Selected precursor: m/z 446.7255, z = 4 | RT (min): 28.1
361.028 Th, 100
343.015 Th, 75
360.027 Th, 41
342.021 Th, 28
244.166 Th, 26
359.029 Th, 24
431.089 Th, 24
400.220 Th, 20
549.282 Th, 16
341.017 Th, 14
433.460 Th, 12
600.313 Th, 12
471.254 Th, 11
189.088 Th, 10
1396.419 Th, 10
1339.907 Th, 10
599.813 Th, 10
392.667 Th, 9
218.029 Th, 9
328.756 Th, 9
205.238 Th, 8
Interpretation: KEAAADTSGREEPPTPK
Certainty: probable, 90%
Could also be: n/a
Mods: none
Formula: C74H122N22O29
Mass error: -1.1 ppm
Intensity explained: 20%
From protein: Formin-like protein 1 (Fmnl1, Q9JL26)
Residues: 1004-1020
Order not shown by the fragments: K1-A4, S8-T15, P16-K17
Annotated peaks: {"y2": 244.166, "b4": 400.220, "b5": 471.254, "y10++": 549.282, "y11++": 599.813, "y11++ iso1": 600.313}

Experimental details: The sample was taken from Mus musculus. The enzyme used for digestion was trypsin. The instrument was Orbitrap Exploris 480, and the fragmentation method was HCD.